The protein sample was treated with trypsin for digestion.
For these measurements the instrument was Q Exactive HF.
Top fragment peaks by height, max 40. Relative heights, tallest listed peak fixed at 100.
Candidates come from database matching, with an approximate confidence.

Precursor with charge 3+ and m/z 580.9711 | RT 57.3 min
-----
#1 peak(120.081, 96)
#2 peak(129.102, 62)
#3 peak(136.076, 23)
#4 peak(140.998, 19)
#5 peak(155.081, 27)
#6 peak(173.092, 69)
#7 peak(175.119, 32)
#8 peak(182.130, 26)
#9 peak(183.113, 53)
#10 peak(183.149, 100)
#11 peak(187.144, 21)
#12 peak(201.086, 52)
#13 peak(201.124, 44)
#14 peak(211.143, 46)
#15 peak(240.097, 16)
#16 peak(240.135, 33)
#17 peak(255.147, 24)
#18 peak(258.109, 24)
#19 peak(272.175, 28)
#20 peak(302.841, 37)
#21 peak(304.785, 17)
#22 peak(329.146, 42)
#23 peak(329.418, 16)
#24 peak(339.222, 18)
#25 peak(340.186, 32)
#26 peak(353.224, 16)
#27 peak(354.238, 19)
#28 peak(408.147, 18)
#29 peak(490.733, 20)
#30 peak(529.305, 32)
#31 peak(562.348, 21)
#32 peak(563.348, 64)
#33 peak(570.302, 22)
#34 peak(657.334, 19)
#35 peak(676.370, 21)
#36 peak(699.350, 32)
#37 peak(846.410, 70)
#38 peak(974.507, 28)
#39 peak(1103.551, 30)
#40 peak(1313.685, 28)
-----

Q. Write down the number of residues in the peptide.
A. Residues: 14.

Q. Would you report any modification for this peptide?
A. No, nothing to report.

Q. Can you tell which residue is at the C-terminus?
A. Arginine, i.e. R.

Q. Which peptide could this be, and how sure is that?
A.
  AEQVPLEKFEFFTR, probability 0.99

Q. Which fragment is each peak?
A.
y1: 175.12
y4: 570.30
y5: 699.35
y6: 846.41
y7: 974.51
y8: 1103.55
y10: 1313.69
b2: 201.09
b3: 329.15
a2: 173.09
internal-PLE: 340.19
Imm-F: 120.08